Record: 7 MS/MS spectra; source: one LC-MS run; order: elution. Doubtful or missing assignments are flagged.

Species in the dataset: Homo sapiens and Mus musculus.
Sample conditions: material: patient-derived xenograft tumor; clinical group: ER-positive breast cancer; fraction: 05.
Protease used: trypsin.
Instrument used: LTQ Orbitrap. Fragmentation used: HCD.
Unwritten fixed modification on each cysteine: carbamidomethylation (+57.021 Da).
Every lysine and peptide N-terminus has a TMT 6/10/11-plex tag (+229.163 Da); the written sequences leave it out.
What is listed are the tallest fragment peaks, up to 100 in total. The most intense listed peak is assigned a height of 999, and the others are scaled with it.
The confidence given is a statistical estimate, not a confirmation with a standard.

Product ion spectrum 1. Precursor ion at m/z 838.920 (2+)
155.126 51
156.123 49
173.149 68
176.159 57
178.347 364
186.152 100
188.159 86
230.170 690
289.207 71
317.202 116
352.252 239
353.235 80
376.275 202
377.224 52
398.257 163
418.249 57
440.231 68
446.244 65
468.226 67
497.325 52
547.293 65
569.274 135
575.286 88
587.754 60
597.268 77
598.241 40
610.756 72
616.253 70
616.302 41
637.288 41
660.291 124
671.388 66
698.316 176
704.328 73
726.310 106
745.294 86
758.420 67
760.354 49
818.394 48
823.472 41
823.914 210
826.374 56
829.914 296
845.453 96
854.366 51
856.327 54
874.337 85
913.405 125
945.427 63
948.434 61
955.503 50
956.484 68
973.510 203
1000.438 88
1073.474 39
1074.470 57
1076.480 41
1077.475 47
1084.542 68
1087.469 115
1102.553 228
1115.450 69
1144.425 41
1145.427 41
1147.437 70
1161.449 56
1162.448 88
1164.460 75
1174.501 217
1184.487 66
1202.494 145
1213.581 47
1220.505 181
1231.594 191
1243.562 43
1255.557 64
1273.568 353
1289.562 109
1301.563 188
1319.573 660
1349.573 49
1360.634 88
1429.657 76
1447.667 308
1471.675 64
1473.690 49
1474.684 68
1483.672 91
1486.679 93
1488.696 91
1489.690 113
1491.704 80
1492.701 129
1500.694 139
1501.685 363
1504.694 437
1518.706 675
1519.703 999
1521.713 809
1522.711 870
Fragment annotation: no ion series assigned
Rank 1: no confident match

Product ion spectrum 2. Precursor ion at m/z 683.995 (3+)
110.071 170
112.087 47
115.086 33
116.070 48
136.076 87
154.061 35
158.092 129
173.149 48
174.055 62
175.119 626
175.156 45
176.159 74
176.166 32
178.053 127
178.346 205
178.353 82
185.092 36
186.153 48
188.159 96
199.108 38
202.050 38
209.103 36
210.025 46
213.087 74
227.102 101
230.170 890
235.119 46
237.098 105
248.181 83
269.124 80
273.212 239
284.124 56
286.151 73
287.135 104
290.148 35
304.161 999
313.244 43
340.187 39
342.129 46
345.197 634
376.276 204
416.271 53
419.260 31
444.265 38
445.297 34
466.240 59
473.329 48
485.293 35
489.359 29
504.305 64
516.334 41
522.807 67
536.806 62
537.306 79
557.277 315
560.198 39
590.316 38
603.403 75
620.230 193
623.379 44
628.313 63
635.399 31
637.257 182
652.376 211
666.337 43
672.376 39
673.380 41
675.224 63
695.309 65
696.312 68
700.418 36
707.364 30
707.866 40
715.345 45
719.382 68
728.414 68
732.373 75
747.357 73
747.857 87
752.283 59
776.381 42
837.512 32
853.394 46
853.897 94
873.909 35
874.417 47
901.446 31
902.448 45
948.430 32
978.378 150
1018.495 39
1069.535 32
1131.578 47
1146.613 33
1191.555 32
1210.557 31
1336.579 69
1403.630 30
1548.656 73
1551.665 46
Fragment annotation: 175.119 y1, 304.161 y2, 637.257 y4, 752.283 y5, 978.378 y7, 747.357 y10(2+), 853.394 y12(2+), 345.197 b1, 557.277 b3, 628.313 b4, 715.345 b5, 536.806 b6(2+), 707.364 b9(2+), 873.909 b11(2+), 158.092 y1-17, 286.151 y2-18, 287.135 y2-17, 620.230 y4-17, 284.124 internal PDA, 342.129 internal PED, 516.334 internal ASK, 560.198 internal PEDW[+31.9898], 675.224 internal PEDW[+31.9898]D, 728.414 internal PDASK, 112.087 imm R-17, 230.170 cleaved tag, 537.306 b6(2+)+i, 707.866 b9(2+)+i, 747.857 y10(2+)+i, 853.897 y12(2+)+i, 874.417 b11(2+)+i
Rank 1: DPDASKPEDW[+31.9898]DER, probability 90%

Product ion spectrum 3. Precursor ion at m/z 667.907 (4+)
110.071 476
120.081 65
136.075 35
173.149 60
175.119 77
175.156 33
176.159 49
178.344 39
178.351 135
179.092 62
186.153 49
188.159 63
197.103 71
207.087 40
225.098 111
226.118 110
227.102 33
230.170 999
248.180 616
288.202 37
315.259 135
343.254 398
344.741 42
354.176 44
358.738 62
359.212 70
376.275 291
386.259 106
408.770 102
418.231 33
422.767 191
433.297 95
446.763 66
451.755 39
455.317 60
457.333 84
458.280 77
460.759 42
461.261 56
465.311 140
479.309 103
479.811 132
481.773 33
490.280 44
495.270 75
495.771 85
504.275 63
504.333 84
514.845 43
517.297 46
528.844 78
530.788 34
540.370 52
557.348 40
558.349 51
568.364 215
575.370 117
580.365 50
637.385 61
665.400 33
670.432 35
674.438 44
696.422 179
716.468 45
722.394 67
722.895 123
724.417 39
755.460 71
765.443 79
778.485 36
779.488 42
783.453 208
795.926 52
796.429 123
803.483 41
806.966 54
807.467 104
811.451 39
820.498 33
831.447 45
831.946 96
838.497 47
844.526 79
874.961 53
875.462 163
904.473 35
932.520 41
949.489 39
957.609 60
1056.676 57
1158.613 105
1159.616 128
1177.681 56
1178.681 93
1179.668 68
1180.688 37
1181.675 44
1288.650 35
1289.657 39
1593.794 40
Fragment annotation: 376.275 y1, 504.333 y2, 575.370 y3, 674.438 y4, 803.483 y5, 932.520 y6, 1158.613 y8, 806.966 y10(2+), 716.468 b2, 358.738 b2(2+), 844.526 b3, 422.767 b3(2+), 957.609 b4, 479.309 b4(2+), 1056.676 b5, 528.844 b5(2+), 568.364 b6-18(2+), 230.170 cleaved tag, 807.467 y10(2+)+i, 1159.616 y8+i
Rank 1: KEQIVPKPEEEVAQK, probability 99%
Specificity: one end was not made by the enzyme

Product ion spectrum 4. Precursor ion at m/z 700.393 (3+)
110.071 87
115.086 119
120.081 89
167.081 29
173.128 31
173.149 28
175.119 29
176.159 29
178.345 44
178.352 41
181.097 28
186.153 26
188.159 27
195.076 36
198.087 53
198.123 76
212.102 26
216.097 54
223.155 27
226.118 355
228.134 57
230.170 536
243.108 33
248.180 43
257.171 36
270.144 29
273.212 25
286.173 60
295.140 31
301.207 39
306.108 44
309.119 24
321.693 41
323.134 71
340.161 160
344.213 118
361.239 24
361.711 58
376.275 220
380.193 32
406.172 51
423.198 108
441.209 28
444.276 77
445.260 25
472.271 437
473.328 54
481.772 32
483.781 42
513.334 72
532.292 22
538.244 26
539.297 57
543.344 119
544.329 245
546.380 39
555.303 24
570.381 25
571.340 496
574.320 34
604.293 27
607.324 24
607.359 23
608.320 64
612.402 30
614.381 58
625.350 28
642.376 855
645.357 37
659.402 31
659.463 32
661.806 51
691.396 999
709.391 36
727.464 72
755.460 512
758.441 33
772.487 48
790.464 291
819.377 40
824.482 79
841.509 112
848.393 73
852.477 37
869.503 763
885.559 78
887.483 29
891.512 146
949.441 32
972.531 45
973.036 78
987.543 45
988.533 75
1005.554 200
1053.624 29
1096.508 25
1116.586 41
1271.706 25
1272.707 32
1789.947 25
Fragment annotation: 376.275 y1, 544.329 y3, 691.396 y4, 790.464 y5, 891.512 y6, 1005.554 y7, 344.213 b1, 472.271 b2, 571.340 b3, 642.376 b4, 755.460 b5, 869.503 b6, 987.543 y7-18, 988.533 y7-17, 1116.586 y8-17, 607.324 y9-17(2+), 625.350 b4-17, 852.477 b6-17, 444.276 a2, 543.344 a3, 614.381 a4, 727.464 a5, 841.509 a6, 198.087 internal NT-18, 198.123 internal PQ-28, 212.102 internal NP, 216.097 internal NT, 226.118 internal PQ, 228.134 internal QV, 243.108 internal QN, 340.161 internal NPQ, 441.209 internal PQNT, 120.081 imm F, 230.170 cleaved tag
Rank 1: NQVALNPQNTVFD[-18.0106]AK, probability 90%

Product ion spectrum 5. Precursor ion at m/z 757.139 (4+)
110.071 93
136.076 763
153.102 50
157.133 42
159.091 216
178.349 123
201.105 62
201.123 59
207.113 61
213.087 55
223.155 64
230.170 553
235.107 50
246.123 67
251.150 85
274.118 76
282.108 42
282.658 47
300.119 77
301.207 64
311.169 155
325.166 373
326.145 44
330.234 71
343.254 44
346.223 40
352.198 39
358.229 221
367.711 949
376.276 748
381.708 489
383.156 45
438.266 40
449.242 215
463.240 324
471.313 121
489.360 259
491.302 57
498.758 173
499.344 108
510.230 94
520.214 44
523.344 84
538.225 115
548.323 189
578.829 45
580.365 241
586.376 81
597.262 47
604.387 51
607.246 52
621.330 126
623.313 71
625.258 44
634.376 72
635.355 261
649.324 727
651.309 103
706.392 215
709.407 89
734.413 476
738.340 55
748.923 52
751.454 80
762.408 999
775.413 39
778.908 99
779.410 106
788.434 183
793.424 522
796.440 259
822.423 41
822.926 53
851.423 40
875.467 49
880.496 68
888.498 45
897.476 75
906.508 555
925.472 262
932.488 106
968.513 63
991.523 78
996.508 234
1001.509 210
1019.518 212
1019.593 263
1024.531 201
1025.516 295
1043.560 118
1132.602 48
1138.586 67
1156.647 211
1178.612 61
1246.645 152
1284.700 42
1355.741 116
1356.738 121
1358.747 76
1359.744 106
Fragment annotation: 376.276 y1, 491.302 y2, 548.323 y3, 635.355 y4, 706.392 y5, 793.424 y6, 906.508 y7, 1019.593 y8, 1156.647 y9, 578.829 y9(2+), 778.908 y13(2+), 822.423 y14(2+), 301.207 b1, 438.266 b2, 649.324 b5, 325.166 b5(2+), 762.408 b6, 381.708 b6(2+), 925.472 b7, 463.240 b7(2+), 996.508 b8, 498.758 b8(2+), 775.413 y6-18, 888.498 y7-18, 1178.612 b10-18, 621.330 a5, 734.413 a6, 897.476 a7, 968.513 a8, 201.123 internal IS, 207.113 internal YA-28, 213.087 internal PD, 223.155 internal HL-28, 235.107 internal YA, 246.123 internal SW-28, 251.150 internal HL, 274.118 internal SW, 282.108 internal SPD-18, 300.119 internal SPD, 326.145 internal STH, 352.198 internal THL, 538.225 internal PDSTH, 651.309 internal PDSTHL, 110.071 imm H, 136.076 imm Y, 159.091 imm W, 230.170 cleaved tag, 779.410 y13(2+)+i, 822.926 y14(2+)+i
Rank 1: AHD[-18.0106]GGIYAISWSPDSTHLLSASGDK, probability 85%

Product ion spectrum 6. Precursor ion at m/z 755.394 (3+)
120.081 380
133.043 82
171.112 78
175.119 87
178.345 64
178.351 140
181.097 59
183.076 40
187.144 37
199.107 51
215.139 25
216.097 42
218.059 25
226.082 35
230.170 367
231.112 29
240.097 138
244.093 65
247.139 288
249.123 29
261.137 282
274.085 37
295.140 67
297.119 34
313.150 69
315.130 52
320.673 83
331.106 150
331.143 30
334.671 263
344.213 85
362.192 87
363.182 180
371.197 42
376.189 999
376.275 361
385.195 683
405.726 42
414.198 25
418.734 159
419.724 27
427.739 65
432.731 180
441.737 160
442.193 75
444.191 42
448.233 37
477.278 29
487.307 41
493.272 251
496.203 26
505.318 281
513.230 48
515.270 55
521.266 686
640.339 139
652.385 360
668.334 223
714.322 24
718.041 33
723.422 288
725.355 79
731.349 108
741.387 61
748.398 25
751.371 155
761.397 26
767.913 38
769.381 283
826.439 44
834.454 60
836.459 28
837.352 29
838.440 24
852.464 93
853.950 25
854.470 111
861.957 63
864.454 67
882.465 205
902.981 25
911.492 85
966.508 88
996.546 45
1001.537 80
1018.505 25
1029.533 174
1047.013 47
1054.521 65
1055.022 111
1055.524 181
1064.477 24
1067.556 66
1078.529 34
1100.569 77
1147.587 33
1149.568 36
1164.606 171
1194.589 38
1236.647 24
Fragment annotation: 376.275 y1, 505.318 y2, 652.385 y3, 723.422 y4, 852.464 y5, 966.508 y6, 1067.556 y7, 1164.606 y8, 748.398 y11(2+), 521.266 b3, 261.137 b3(2+), 668.334 b4, 334.671 b4(2+), 769.381 b5, 385.195 b5(2+), 882.465 b6, 441.737 b6(2+), 1029.533 b7, 515.270 b7(2+), 1100.569 b8, 487.307 y2-18, 834.454 y5-18, 1147.587 y8-17, 751.371 b5-18, 376.189 b5-18(2+), 864.454 b6-18, 432.731 b6-18(2+), 493.272 a3, 640.339 a4, 741.387 a5, 854.470 a6, 1001.537 a7, 171.112 internal PT-28, 181.097 internal PT-18, 187.144 internal TL-28, 199.107 internal PT, 215.139 internal TL, 216.097 internal TN, 226.082 internal NE-18, 231.112 internal FT-18, 244.093 internal NE, 249.123 internal FT, 295.140 internal PTN-18, 297.119 internal NEA-18, 313.150 internal PTN, 315.130 internal NEA, 442.193 internal PTNE, 513.230 internal PTNEA, 120.081 imm F, 230.170 cleaved tag
Rank 1: D[-18.0106]GHFTLFAPTNEAFEK, probability 85%

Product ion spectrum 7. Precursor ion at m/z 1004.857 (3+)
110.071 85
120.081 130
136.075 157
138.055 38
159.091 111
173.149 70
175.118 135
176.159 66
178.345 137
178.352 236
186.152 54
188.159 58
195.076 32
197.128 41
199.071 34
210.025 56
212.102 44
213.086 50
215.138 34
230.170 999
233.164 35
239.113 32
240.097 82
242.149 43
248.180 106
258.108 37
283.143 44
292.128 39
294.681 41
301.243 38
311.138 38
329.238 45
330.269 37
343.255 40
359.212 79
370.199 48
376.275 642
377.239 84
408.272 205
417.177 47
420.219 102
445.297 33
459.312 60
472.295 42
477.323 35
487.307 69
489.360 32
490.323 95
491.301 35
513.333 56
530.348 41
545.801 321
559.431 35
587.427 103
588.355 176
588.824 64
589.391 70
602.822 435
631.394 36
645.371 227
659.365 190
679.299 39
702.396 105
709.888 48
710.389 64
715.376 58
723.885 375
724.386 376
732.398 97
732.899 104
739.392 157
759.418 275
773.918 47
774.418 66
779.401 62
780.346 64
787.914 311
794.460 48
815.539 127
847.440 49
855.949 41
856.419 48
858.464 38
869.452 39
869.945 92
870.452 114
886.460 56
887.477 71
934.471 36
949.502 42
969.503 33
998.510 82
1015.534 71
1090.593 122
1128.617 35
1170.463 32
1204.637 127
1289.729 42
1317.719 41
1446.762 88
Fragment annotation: 376.275 y1, 491.301 y2, 588.355 y3, 294.681 y3(2+), 645.371 y4, 702.396 y5, 759.418 y6, 887.477 y7, 1015.534 y8, 1128.617 y9, 587.427 b1, 815.539 b3, 408.272 b3(2+), 1090.593 b5, 545.801 b5(2+), 1204.637 b6, 602.822 b6(2+), 1317.719 b7, 659.365 b7(2+), 1446.762 b8, 723.885 b8(2+), 787.914 b9(2+), 869.452 b10(2+), 870.452 y7-17, 998.510 y8-17, 715.376 b8-17(2+), 779.401 b9-17(2+), 934.471 b11-17(2+), 559.431 a1, 1289.729 a7, 212.102 internal GGP, 213.086 internal PD, 240.097 internal EQ-18, 242.149 internal IQ, 258.108 internal EQ, 283.143 internal YF-28, 292.128 internal QY, 311.138 internal YF, 120.081 imm F, 136.075 imm Y, 230.170 cleaved tag, 724.386 b8(2+)+i
Rank 1: KIDCDNLEQYFIQQGGGPDK, probability 99%
Specificity: one end was not made by the enzyme